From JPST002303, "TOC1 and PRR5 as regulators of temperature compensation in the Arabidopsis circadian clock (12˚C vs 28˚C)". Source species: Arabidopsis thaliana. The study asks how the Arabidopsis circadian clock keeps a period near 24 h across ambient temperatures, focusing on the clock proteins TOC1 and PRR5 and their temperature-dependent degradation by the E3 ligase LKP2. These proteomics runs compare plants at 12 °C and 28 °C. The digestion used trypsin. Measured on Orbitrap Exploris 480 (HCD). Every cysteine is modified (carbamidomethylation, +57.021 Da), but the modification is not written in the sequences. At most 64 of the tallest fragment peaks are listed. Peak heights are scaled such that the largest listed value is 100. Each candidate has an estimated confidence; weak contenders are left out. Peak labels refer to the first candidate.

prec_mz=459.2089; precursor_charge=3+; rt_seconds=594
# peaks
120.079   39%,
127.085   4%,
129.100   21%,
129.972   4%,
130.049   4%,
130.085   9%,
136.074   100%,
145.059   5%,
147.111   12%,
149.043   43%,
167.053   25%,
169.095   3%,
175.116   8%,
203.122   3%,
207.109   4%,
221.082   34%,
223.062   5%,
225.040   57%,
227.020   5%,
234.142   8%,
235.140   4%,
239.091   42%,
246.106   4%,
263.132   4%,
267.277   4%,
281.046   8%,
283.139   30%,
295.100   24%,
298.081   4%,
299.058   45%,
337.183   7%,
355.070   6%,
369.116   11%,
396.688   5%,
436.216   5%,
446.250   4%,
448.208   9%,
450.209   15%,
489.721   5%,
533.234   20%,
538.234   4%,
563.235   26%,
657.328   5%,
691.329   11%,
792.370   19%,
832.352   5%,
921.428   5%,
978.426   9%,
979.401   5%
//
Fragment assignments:
y1 +K 147.11
y2 +S 234.14
y6 691.33
y7 +T 792.37
y7(2+) 396.69
y8 +E 921.43
y9 +G 978.43
y9(2+) 489.72
y10(2+) +S 533.23
y1-H2O 129.10
y1-NH3 130.09
a2 283.14
Imm-F 120.08
Imm-Y 136.07
Candidate peptides:
  YFSGETGDRESK (high)
Formula: C58H86N16O23; Mass error: -0.2 ppm; Explained intensity: 40%; Backbone bonds with an ion: 7 of 11; Neutral mass: 1374.605 Da